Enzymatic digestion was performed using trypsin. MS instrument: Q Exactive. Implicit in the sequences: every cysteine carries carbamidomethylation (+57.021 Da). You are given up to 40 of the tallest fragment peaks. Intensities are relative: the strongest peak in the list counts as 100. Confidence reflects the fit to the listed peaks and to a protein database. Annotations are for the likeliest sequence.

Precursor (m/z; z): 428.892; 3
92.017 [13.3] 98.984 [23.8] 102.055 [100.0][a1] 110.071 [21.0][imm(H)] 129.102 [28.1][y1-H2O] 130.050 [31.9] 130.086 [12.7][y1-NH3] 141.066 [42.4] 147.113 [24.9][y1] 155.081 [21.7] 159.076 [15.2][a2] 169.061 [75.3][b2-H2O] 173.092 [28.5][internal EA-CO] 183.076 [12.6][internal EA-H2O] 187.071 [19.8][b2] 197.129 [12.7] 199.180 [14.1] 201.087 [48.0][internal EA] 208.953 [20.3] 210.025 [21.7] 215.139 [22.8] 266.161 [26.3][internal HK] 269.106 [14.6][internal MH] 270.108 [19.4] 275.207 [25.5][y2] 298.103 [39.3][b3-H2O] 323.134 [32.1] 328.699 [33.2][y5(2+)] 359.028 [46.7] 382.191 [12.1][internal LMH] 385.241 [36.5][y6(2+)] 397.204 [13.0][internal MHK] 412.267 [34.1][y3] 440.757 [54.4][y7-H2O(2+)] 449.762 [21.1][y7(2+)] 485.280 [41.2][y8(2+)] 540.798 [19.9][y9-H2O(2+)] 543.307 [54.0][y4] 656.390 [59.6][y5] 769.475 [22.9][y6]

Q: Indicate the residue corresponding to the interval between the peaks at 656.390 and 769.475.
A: Between the peaks lies a gap of 113.085, matching leucine or isoleucine (L/I), for which the residue mass is 113.084.

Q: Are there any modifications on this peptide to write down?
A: No.

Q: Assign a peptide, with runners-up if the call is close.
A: EGEAEILMHKK [0.99]

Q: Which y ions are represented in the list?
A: y1, y2, y3, y4, y5, y6, y7 and y8.

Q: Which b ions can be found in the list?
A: b2.

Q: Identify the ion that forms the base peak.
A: Ion: a1. m/z: 102.055. Corresponds to the first residue (E), charge 1+, minus CO.

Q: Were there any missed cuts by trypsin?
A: Yes, 1: after K10.